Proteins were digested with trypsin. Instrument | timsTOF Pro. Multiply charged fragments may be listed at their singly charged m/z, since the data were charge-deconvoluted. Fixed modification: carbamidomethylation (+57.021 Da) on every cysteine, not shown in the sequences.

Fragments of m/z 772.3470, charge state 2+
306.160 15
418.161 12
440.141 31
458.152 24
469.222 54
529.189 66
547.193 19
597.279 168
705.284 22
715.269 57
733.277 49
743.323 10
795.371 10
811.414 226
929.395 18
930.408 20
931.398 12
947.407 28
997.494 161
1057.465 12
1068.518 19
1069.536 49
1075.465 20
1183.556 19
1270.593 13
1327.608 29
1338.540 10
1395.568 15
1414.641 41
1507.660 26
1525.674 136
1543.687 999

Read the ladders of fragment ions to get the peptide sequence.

The precursor appears at m/z 772.3470 with charge 2+; its neutral mass is 1542.679 Da.

y ladder, read from the C-terminal end, beginning with water plus a proton (19.018):
y2 306.160: +287.142 = a gap that could be M + R, or T + W
y3 469.222: +163.062 = Y
y4 597.279: +128.057 = Q
y? 811.414: +214.135 = a gap that could be L/I + T
y? 997.494: +186.080 = W
y? 1068.518: +71.024 = A
y? 1183.556: +115.038 = D
y? 1270.593: +87.037 = S
y? 1327.608: +57.015 = G
y? 1414.641: +87.033 = S
From the last y ion up to MH+: 129.05 = E

Reading from the N-terminal end, the b series starts at a proton (1.007):
b? 547.193: +546.186 = a gap, left open
b? 733.277: +186.084 = W
b? 947.407: +214.130 = a gap that could be L/I + T
b? 1075.465: +128.058 = Q
MH+ less water exceeds the last b ion by 450.21, corresponding to a gap, left open

Reading, N- to C-terminus: ESGSDAW[gap 214.130]QY[gap 287.142] (unresolved stretches are given as masses).

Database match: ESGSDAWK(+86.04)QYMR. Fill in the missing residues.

214.130: K(+86.04), 214.132 by calculation
287.142: MR, 287.142 by calculation
Total: 1542.677 Da calculated, 1542.679 Da from the precursor.

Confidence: fairly confident
Labelled peaks:
* 306.160 = y2+ +MR
* 469.222 = y3+ +Y
* 597.279 = y4+ +Q
* 811.414 = y5+ +K(+86.04)
* 997.494 = y6+ +W
* 1068.518 = y7+ +A
* 1183.556 = y8+ +D
* 1270.593 = y9+ +S
* 1327.608 = y10+ +G
* 1414.641 = y11+ +S
* 547.193 = b6+
* 733.277 = b7+ +W
* 947.407 = b8+ +K(+86.04)
* 1075.465 = b9+ +Q
* 458.152 = b5-H2O+
* 529.189 = b6-H2O+
* 715.269 = b7-H2O+
* 929.395 = b8-H2O+
* 1057.465 = b9-H2O+
* 705.284 = a7+
* 1543.687 = p+